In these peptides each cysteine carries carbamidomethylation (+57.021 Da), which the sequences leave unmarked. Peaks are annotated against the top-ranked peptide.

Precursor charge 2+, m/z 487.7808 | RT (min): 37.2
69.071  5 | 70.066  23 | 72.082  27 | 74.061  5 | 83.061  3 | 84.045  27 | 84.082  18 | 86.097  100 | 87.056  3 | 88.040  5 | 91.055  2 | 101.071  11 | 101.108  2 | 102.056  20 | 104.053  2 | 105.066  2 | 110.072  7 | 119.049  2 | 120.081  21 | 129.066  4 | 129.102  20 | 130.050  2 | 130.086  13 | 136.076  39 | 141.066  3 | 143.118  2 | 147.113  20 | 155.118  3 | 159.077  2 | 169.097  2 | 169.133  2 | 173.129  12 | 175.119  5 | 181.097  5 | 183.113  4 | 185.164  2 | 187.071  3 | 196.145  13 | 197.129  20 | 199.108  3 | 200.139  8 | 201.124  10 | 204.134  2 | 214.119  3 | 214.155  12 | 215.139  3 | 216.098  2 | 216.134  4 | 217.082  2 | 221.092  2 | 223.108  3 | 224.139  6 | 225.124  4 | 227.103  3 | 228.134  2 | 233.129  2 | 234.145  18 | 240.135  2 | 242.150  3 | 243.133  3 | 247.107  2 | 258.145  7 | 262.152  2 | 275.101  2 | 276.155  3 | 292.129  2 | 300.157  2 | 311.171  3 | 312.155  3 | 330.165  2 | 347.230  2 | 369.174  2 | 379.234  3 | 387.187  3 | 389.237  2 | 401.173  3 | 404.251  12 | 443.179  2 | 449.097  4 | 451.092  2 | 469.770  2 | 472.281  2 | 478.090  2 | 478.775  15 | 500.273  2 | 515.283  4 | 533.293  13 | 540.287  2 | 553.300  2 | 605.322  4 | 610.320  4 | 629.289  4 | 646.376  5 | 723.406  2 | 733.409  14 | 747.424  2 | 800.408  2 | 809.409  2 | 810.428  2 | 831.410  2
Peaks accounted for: 147.11: y1+; 234.15: y2+; 347.23: y3+; 404.25: y4+; 533.29: y5+; 646.38: y6+; 733.41: y7+; 242.15: b2+; 129.10: y1-H2O+; 130.09: y1-NH3+; 216.13: y2-H2O+; 515.28: y5-H2O+; 258.15: y5-H2O++; 224.14: b2-H2O+; 225.12: b2-NH3+; 311.17: b3-H2O+; 312.16: b3-NH3+; 553.30: b5-H2O+; 610.32: b6-H2O+; 723.41: b7-H2O+; 101.07: a1+; 214.16: a2+; 478.78: precursor-H2O++; 300.16: internal LEG; 330.17: internal SLE; 387.19: internal SLEG; 84.05: imm(E-H2O); 84.08: imm(K-NH3); 86.10: imm(L/I); 101.11: imm(K); 102.06: imm(E)
Possible identities:
1. QLSLEGLSK [firm, 99%]
Mods: none
Formula: C42H75N11O15
Calculated monoisotopic mass: 973.5444 Da
Precursor error: +2.7 ppm
Matched intensity: 53%
Bonds covered: 7 of 8
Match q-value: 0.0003
Precursor neutral mass: 973.547 Da
Residues whose order the peaks leave open: Q1-L2

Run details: Protein digestion was performed with trypsin. The method of fragmentation was HCD.